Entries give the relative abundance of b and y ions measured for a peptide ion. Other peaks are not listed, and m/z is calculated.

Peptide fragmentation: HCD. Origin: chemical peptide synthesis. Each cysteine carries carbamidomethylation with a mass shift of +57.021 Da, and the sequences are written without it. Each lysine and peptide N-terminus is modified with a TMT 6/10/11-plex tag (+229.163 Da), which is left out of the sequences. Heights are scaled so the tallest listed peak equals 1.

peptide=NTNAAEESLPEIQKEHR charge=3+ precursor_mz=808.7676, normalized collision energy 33
175.119(0.760) [y1]
312.178(0.740) [y2]
344.213(0.450) [b1]
399.743(0.030) [y4 2+]
441.220(0.100) [y3]
445.261(0.280) [b2]
463.772(0.040) [y5 2+]
520.314(0.210) [y6 2+]
559.304(0.680) [b3]
584.835(0.020) [y7 2+]
630.341(0.990) [b4]
633.362(0.500) [y8 2+]
689.904(0.070) [y9 2+]
701.378(0.860) [b5]
733.420(0.070) [y10 2+]
797.941(0.050) [y11 2+]
798.478(0.140) [y4]
830.421(0.760) [b6]
862.462(0.030) [y12 2+]
897.981(0.030) [y13 2+]
926.537(0.200) [y5]
933.500(0.040) [y14 2+]
959.463(0.510) [b7]
990.521(0.030) [y15 2+]
992.541(0.030) [b14 2+]
1039.621(0.200) [y6]
1041.045(0.030) [y16 2+]
1046.495(0.550) [b8]
1057.062(0.060) [b15 2+]
1125.592(0.100) [b16 2+]
1159.579(0.170) [b9]
1168.664(0.120) [y7]
1265.716(1.000) [y8]
1378.800(0.070) [y9]
1385.675(0.050) [b11]
1465.832(0.110) [y10]
1498.759(0.020) [b12]
1594.875(0.060) [y11]
1626.817(0.010) [b13]
1723.918(0.040) [y12]
1794.955(0.050) [y13]

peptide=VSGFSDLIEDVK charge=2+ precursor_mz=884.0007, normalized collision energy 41
329.239(0.470) [b1]
376.276(0.580) [y1]
416.271(0.240) [b2]
473.292(0.240) [b3]
475.344(0.840) [y2]
590.371(0.200) [y3]
620.361(0.170) [b4]
707.393(0.090) [b5]
719.414(0.210) [y4]
822.419(1.000) [b6]
832.498(0.100) [y5]
935.504(0.300) [b7]
945.582(0.140) [y6]
1048.588(0.120) [b8]
1060.609(0.030) [y7]
1147.641(0.050) [y8]
1177.630(0.070) [b9]
1292.657(0.230) [b10]
1294.709(0.010) [y9]
1351.731(0.020) [y10]
1391.726(0.020) [b11]
1438.763(0.050) [y11]

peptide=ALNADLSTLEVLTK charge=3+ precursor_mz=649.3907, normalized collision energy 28
376.276(0.640) [y1]
477.323(1.000) [y2]
590.407(0.740) [y3]
689.476(0.300) [y4]
714.398(0.250) [b5]
818.518(0.310) [y5]
827.482(0.230) [b6]
914.514(0.140) [b7]
931.603(0.070) [y6]
1015.562(0.190) [b8]
1257.689(0.120) [b10]

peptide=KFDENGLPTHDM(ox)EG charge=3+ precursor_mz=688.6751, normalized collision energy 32
205.082(0.010) [y2]
294.218(0.040) [b1 2+]
352.117(0.040) [y3]
367.752(0.030) [b2 2+]
425.265(0.360) [b3 2+]
467.144(0.030) [y4]
489.787(0.100) [b4 2+]
546.808(0.110) [b5 2+]
575.319(0.630) [b6 2+]
587.428(0.020) [b1]
604.203(0.080) [y5]
631.861(1.000) [b7 2+]
680.387(0.070) [b8 2+]
730.911(0.380) [b9 2+]
739.299(0.020) [y13 2+]
799.441(0.030) [b10 2+]
802.304(0.080) [y7]
849.523(0.020) [b3]
856.954(0.080) [b11 2+]
1149.630(0.030) [b6]
1262.714(0.050) [b7]

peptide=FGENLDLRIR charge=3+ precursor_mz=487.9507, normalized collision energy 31
175.119(0.070) [y1]
279.198(1.000) [y4 2+]
288.203(0.030) [y2]
336.711(0.010) [y5 2+]
377.239(0.030) [b1]
434.260(0.020) [b2]
450.275(0.060) [y7 2+]
543.307(0.020) [y9 2+]
557.388(0.020) [y4]
563.303(0.090) [b3]
587.825(0.060) [b8 2+]
644.367(0.030) [b9 2+]
672.415(0.010) [y5]
677.346(0.110) [b4]
790.430(0.020) [b5]
905.457(0.380) [b6]

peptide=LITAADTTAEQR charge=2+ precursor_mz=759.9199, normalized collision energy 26
175.119(0.250) [y1]
303.178(0.880) [y2]
343.254(0.850) [b1]
432.220(0.040) [y3]
456.338(0.700) [b2]
503.257(0.030) [y4]
557.386(0.230) [b3]
604.305(0.030) [y5]
628.423(0.230) [b4]
699.460(0.170) [b5]
705.353(0.990) [y6]
814.487(1.000) [b6]
820.380(0.100) [y7]
891.417(0.200) [y8]
915.535(0.090) [b7]
962.454(0.220) [y9]
1016.583(0.110) [b8]
1063.501(0.620) [y10]
1087.620(0.110) [b9]
1176.585(0.610) [y11]
1216.662(0.530) [b10]
1344.721(0.130) [b11]